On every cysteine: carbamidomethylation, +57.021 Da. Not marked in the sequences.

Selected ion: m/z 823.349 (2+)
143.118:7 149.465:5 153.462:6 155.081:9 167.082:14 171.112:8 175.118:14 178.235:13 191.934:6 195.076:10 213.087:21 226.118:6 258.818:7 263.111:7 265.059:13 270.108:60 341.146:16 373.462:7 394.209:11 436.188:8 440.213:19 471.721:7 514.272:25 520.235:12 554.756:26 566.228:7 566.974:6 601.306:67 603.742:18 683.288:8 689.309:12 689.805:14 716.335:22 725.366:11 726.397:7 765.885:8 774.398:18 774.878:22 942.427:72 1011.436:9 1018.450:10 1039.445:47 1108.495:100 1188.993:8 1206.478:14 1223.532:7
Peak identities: 1108.495 is y10-H3PO4, 942.427 is y8, 601.306 is y5, 270.108 is int. GPD, 554.756 is y10-H3PO4++, 514.272 is y4, 716.335 is y6, 213.087 is int. PD, 440.213 is b5, 603.742 is y10++, 341.146 is int. AGPD, 689.805 is y13-H3PO4++ 13C, 175.118 is y1, 1206.478 is y10, 265.059 is int. PS(+79.97), 689.309 is y13-H3PO4++, 155.081 is int. GP, 171.112 is b2, 143.118 is a2, 471.721 is y8++, 1223.532 is y11-H3PO4, 226.118 is int. AGP
Proposed peptides:
1. VAGPDPS(+79.97)PEDSPNQR, 0.99
PTMs: phosphorylation on S7
Intensity explained: 68%
Bond coverage: 7 of 14
Source protein: Ankyrin repeat domain-containing protein SOWAHB (Sowahb, Q8BZW2)
Neutral mass: 1644.683 Da
Order not shown by the fragments: V1-A2, G3-D5, P6-S7, P8-E9, P12-Q14

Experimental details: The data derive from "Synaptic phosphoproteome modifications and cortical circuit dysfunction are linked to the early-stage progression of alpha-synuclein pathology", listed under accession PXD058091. The sample is from Mus musculus. Recorded for this sample: strain: C57; material: sensorimotor cortex homogenate; treatment: alpha-synuclein preformed fibrils; time: 3 months post-injection; extract: phosphopeptide enrichment (PolyMAC). Protein cleavage by trypsin. Fragmentation was carried out by HCD, with Orbitrap Fusion Lumos as the instrument.